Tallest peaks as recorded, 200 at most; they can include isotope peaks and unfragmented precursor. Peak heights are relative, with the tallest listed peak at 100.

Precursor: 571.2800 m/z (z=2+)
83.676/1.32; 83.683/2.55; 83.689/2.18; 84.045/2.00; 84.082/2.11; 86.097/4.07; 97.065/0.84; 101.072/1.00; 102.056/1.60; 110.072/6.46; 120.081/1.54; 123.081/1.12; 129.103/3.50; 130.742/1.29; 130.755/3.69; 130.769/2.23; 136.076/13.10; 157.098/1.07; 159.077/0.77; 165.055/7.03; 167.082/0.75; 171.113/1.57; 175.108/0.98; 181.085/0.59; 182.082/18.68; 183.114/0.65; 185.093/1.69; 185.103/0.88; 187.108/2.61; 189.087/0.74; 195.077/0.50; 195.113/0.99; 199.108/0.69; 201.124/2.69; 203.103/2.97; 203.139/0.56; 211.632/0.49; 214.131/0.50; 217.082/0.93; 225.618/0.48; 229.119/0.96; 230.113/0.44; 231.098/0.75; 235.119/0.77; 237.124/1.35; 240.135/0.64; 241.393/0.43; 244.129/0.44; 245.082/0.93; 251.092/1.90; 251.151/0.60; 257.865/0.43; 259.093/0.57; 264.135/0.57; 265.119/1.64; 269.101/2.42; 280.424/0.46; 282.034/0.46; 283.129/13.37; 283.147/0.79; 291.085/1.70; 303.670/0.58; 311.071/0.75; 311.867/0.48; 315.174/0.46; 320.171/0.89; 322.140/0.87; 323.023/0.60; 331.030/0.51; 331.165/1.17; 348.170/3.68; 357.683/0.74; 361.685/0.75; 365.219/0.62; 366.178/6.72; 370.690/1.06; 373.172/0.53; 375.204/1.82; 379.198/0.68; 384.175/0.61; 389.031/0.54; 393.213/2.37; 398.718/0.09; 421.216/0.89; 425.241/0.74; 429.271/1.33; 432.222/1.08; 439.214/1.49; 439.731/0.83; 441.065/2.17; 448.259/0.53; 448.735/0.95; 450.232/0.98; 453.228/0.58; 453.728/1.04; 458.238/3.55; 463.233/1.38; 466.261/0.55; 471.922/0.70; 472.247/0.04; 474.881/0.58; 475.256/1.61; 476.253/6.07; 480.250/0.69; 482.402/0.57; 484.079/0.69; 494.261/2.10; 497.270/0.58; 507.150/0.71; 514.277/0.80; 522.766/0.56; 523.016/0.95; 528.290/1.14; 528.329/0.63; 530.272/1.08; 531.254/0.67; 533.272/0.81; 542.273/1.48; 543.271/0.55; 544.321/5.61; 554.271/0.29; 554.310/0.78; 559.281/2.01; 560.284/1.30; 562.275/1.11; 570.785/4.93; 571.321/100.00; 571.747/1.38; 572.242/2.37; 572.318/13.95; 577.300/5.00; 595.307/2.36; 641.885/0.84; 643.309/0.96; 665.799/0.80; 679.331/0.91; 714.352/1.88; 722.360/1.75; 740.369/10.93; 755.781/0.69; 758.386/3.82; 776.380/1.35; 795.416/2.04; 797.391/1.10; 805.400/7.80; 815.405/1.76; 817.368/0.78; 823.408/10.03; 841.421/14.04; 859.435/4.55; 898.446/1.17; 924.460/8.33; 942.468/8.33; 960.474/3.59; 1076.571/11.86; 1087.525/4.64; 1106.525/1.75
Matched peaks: 182.082 = y1 +Y, 283.129 = y2 +T, 384.175 = y3 +T, 679.331 = y6 +PPT, 776.380 = y7 +P, 229.119 = b2 +EV, 366.178 = b3 +H, 463.233 = b4 +P, 758.386 = b7 +PPT, 859.435 = b8 +T, 960.474 = b9 +T, 265.119 = y2-18, 348.170 = b3-18, 542.273 = b5-18, 320.171 = b6-18^2, 740.369 = b7-18, 370.690 = b7-18^2, 841.421 = b8-18, 421.216 = b8-18^2, 942.468 = b9-18, 102.056 = a1, 201.124 = a2, 562.275 = precursor-18^2, 171.113 = int. PT-28, 175.108 = int. TT-28, 185.093 = int. TT-18, 195.113 = int. PP, 199.108 = int. PT, 203.103 = int. TT, 235.119 = int. HP, 393.213 = int. PPPT, 494.261 = int. PPPTT, 595.307 = int. PPPTTT, 84.045 = E-18 immonium, 110.072 = H immonium, 136.076 = Y immonium
Assignment: EVHPPPTTTY (99%)
Elemental formula: C52H76N12O17
Precursor error: +0.3 ppm
Share of listed intensity explained: 32%
Backbone bonds with an ion: 6 of 9
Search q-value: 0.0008
From protein: GPI-anchor transamidase component PIGT (PIGT, Q969N2)
Protein positions: 295-304
Taxon: Homo sapiens
Measured neutral mass: 1140.545 Da

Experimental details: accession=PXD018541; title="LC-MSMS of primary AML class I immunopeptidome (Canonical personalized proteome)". This one is from Homo sapiens. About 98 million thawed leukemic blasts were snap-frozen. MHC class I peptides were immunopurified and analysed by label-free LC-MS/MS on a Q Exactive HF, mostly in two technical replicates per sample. Sample details: material: xenograft tumor from NSG mouse; clinical group: acute myeloid leukemia; extract: MHC class I peptides. The spectra come from peptides that were not subjected to protease digestion. Acquisition was done on Q Exactive HF.